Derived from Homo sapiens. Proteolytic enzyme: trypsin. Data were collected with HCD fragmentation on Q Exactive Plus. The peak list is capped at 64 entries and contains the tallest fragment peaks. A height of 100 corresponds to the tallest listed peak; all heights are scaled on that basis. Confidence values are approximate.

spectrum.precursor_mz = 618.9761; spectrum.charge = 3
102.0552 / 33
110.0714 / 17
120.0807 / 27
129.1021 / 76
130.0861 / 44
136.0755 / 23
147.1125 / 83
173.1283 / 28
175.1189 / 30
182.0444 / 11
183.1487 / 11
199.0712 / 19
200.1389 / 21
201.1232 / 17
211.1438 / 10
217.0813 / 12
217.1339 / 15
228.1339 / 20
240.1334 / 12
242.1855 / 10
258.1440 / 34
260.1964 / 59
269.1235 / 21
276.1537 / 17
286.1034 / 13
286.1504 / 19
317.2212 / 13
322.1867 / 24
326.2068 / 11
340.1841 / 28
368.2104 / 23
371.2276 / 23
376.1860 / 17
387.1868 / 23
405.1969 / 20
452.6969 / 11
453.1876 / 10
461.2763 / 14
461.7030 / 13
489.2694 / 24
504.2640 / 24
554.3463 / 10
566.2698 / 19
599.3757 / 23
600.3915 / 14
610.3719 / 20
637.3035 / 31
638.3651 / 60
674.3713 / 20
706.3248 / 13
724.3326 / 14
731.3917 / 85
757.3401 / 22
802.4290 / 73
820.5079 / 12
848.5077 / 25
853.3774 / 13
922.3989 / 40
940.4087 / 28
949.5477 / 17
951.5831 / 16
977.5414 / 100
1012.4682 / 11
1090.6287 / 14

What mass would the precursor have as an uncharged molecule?
Take the m/z, subtract 1.00728, multiply what remains by 3, and you get 1853.906 Da.

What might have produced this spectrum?
SNHGGIASESLAGGLVEEK - 99%

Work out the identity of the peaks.
147.1125	y1
276.1537	y2
405.1969	y3
504.2640	y4
674.3713	y6
731.3917	y7
802.4290	y8
453.1876	b5
566.2698	b6
637.3035	b7
724.3326	b8
853.3774	b9
940.4087	b10
129.1021	y1-H2O
130.0861	y1-NH3
258.1440	y2-H2O
387.1868	y3-H2O
706.3248	b8-H2O
922.3989	b10-H2O
461.7030	b10-H2O^2+
228.1339	internal GGI
102.0552	Imm-E
110.0714	Imm-H

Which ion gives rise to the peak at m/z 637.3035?
You are looking at b7 at m/z 637.3035, which corresponds to the first 7 residues (SNHGGIA), charge 1+.

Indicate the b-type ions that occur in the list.
b5, b6, b7, b8, b9 and b10.